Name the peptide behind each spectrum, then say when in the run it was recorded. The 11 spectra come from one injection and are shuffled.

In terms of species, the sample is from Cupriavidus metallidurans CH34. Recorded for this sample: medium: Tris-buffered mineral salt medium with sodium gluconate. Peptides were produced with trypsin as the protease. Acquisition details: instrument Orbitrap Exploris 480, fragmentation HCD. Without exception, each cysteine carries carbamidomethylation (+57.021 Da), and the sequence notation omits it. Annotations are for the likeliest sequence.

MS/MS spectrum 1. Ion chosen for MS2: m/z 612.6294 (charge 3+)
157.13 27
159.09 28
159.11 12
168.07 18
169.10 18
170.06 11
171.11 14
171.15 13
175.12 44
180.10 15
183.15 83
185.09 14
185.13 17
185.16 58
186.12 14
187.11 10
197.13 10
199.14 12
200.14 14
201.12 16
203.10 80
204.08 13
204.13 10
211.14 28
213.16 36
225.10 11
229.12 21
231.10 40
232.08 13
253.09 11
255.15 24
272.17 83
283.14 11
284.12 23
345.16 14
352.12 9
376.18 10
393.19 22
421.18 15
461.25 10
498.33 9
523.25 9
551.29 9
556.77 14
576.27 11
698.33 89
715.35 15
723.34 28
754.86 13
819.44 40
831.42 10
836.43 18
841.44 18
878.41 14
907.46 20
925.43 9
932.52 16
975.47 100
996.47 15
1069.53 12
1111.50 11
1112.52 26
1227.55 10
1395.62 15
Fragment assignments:
159.09 → imm. W
169.10 → internal PA
175.12 → y1
183.15 → internal PL-CO
203.10 → a2
211.14 → internal PL
225.10 → internal DH-CO
231.10 → b2
253.09 → internal DH
255.15 → y2-NH3
272.17 → y2
284.12 → internal PAD
421.18 → internal PADH
556.77 → y8 2+
698.33 → y11 2+
715.35 → y5
754.86 → y12 2+
878.41 → y6
975.47 → y7
1112.52 → y8
1227.55 → y9
1395.62 → y11
Best hit: TEPLPADHPYWQEPR
Assignment confidence: confident, 99%
Retention time: 65.2 min

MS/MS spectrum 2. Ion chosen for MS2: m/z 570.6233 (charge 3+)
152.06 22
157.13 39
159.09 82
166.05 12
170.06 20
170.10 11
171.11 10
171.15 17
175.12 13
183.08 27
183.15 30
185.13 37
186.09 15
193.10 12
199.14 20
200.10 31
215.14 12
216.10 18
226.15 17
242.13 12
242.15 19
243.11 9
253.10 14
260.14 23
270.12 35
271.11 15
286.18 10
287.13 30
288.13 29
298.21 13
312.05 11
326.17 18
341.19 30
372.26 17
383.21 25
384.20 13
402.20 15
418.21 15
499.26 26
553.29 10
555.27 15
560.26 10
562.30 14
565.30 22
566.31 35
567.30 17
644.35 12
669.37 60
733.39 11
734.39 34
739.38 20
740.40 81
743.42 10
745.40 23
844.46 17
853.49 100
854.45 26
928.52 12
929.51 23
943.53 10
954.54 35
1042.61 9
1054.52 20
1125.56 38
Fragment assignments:
175.12 → y1
183.08 → b2-NH3
200.10 → b2
287.13 → b3
418.21 → y3
555.27 → y4
739.38 → y6
1054.52 → y9
1125.56 → y10
Best hit: AQSGAAVASIDALHNER
Assignment confidence: confident, 99%
Retention time: 50.0 min

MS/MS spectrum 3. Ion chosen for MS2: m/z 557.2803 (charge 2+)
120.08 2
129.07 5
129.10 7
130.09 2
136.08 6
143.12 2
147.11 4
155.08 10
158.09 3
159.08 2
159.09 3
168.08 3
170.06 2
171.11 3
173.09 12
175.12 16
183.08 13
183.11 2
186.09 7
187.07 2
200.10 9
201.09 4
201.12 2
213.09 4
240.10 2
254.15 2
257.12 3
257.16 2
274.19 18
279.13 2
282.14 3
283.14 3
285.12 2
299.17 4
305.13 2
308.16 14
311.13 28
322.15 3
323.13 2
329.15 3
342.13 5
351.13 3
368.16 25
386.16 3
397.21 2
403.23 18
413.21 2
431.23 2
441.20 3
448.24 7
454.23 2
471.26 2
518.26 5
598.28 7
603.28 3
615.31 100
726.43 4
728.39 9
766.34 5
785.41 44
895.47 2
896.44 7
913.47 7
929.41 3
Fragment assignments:
143.12 → internal GL-CO
158.09 → y1-NH3
171.11 → internal GL
173.09 → a2
175.12 → y1
183.08 → b2-H2O
186.09 → internal QG
200.10 → internal AQ
201.09 → b2
213.09 → internal PD
257.12 → internal AQG
257.16 → y2-NH3
274.19 → y2
299.17 → internal QGL
308.16 → y5 2+
311.13 → b3-H2O
329.15 → b3
342.13 → internal PDE
368.16 → b4-H2O
386.16 → b4
403.23 → y3
441.20 → internal PDEV
448.24 → y8-H2O 2+
518.26 → y4
598.28 → y5-NH3
615.31 → y5
728.39 → y6
785.41 → y7
895.47 → y8-H2O
896.44 → y8-NH3
913.47 → y8
Best hit: EAQGLPDEVR
Assignment confidence: confident, 99%
Looks chimeric with: WYYGDQQR [z=2] - y3 431.23, y5 603.28, y6 766.34, y7 929.41
Retention time: 36.8 min

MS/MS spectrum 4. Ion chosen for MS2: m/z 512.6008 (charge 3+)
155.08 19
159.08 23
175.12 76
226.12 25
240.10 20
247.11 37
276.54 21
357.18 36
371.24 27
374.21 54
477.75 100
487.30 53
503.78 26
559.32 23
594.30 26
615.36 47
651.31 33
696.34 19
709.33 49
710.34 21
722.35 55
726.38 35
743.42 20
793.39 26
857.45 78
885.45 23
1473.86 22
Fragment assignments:
175.12 → y1
226.12 → b4 2+
357.18 → y3-NH3
374.21 → y3
487.30 → y4
615.36 → y5
651.31 → b6
722.35 → b7
726.38 → y6-NH3
743.42 → y6
793.39 → b8
Best hit: IEHAEAAAQQLQAR
Assignment confidence: confident, 99%
Retention time: 30.5 min

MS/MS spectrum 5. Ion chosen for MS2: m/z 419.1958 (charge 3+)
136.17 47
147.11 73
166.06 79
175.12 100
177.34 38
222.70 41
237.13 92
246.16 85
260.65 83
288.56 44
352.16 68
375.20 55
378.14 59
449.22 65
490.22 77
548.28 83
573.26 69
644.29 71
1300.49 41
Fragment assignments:
175.12 → y1
237.13 → b2
246.16 → y2
352.16 → b3
375.20 → y3
449.22 → b4
490.22 → y4
548.28 → b5
573.26 → y5-CH4SO
Best hit: VHDPVAM[+15.9949]DEAR
Assignment confidence: confident, 99%
Retention time: 21.8 min

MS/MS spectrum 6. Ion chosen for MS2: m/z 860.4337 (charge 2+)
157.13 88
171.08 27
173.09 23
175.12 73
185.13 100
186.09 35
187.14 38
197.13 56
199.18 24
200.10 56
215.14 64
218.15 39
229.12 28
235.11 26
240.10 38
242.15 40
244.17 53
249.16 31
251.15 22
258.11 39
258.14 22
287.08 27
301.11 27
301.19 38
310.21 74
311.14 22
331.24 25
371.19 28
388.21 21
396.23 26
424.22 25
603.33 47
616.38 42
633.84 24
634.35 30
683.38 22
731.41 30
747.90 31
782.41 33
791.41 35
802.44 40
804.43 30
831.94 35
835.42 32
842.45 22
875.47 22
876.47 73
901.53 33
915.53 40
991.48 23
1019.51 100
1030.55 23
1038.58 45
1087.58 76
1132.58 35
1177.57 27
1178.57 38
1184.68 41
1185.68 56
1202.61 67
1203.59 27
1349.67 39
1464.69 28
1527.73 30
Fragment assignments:
157.13 → a2
175.12 → y1
185.13 → b2
371.19 → b4
616.38 → y5
731.41 → y6
802.44 → y7
915.53 → y8
1030.55 → y9
1087.58 → y10
1202.61 → y11
1349.67 → y12
1464.69 → y13
1527.73 → b15-H2O
Best hit: ALADFDGDLADQVITR
Assignment confidence: confident, 99%
Retention time: 104.3 min

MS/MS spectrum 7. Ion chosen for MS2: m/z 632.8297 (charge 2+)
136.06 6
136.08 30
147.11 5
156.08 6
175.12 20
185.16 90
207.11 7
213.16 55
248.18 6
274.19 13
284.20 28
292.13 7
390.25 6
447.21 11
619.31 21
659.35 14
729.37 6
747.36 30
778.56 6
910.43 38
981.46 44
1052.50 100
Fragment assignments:
136.08 → imm. Y
175.12 → y1
185.16 → a2
213.16 → b2
274.19 → y2
284.20 → b3
292.13 → internal YQ
619.31 → y5
747.36 → y6
910.43 → y7
981.46 → y8
1052.50 → y9
Best hit: LVAAYQSEEVR
Assignment confidence: confident, 99%
Retention time: 41.5 min

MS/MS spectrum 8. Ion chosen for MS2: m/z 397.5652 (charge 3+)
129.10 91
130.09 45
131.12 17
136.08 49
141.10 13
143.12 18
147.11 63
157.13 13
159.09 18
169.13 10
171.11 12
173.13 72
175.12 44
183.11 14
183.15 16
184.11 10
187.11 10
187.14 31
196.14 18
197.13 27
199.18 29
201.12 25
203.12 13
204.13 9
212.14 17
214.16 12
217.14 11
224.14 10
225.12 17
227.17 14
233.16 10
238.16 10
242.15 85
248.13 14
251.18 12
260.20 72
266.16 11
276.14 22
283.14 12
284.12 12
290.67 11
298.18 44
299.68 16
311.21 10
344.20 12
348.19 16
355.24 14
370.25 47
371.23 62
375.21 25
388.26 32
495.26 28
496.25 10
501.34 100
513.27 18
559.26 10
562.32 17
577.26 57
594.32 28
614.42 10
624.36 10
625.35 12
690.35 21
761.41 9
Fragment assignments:
129.10 → y1-H2O
130.09 → y1-NH3
147.11 → y1
212.14 → b2-CH4SO
251.18 → y4 2+
260.20 → y2
276.14 → b2
311.21 → b3-CH4SO
355.24 → internal ILQ
370.25 → y3-H2O
371.23 → y3-NH3
375.21 → b3
388.26 → y3
501.34 → y4
513.27 → b5-CH4SO
559.26 → b5-H2O
577.26 → b5
614.42 → y5
690.35 → b6
Best hit: M[+15.9949]KVSDILQLK
Assignment confidence: confident, 99%
Retention time: 66.3 min

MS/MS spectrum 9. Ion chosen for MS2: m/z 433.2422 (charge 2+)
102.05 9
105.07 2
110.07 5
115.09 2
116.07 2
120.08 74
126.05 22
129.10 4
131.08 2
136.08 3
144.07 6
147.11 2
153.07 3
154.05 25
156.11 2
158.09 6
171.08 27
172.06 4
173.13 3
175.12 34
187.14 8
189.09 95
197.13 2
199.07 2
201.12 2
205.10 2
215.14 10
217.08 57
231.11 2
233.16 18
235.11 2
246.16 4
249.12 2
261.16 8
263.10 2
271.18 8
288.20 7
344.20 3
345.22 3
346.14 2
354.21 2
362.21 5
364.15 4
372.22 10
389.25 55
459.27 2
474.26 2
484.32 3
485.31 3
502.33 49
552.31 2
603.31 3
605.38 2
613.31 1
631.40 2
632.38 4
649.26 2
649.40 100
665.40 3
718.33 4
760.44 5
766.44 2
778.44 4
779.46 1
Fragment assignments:
102.05 → imm. E
120.08 → imm. F
158.09 → y1-NH3
175.12 → y1
187.14 → internal IT-CO
189.09 → a2
197.13 → internal IT-H2O
199.07 → b2-H2O
215.14 → internal IT
217.08 → b2
233.16 → internal FI-CO
261.16 → internal FI
271.18 → y2-NH3
288.20 → y2
344.20 → internal FIT-H2O
346.14 → b3-H2O
362.21 → internal FIT
364.15 → b3
372.22 → y3-NH3
389.25 → y3
484.32 → y4-H2O
485.31 → y4-NH3
502.33 → y4
631.40 → y5-H2O
632.38 → y5-NH3
649.40 → y5
760.44 → y6-H2O
778.44 → y6
Best hit: SEFITLR
Assignment confidence: confident, 99%
Retention time: 63.0 min

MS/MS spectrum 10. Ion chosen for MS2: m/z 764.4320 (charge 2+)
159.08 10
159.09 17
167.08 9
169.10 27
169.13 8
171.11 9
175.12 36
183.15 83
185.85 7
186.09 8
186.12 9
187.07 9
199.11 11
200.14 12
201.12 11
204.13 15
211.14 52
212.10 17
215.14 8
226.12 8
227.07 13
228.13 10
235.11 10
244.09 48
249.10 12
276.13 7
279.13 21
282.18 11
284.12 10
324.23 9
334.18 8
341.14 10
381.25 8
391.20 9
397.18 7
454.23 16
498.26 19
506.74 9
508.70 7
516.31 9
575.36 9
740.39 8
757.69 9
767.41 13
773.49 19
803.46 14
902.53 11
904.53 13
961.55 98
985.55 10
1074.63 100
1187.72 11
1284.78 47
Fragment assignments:
159.08 → internal TG
171.11 → internal IG
175.12 → y1
183.15 → internal PI-CO
211.14 → internal PI
215.14 → internal TL
226.12 → internal QP
227.07 → b2-NH3
244.09 → b2
341.14 → b3
381.25 → internal PIIG
454.23 → b4
773.49 → y7
904.53 → y8
961.55 → y9
1074.63 → y10
1187.72 → y11
1284.78 → y12
Best hit: DQPIIGMTLLTGLR
Assignment confidence: confident, 99%
Retention time: 143.3 min

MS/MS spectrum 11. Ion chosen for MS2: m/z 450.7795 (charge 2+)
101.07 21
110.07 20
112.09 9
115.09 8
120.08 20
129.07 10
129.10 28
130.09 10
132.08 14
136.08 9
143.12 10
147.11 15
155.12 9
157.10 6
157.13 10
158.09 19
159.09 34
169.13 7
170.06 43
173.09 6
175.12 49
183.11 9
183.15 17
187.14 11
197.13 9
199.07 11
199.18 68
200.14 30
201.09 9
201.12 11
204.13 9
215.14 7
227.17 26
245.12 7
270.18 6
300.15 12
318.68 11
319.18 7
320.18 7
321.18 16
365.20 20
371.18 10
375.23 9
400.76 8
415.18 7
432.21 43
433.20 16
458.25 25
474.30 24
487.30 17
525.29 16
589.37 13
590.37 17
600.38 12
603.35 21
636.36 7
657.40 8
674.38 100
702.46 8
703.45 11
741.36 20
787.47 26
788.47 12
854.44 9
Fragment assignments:
112.09 → imm. R-NH3
158.09 → y1-NH3
175.12 → y1
199.18 → a2
227.17 → b2
245.12 → y2-NH3
300.15 → internal AEV
375.23 → y3
474.30 → y4
603.35 → y5
674.38 → y6
787.47 → y7
Best hit: ILAEVLSR
Assignment confidence: confident, 99%
Retention time: 62.3 min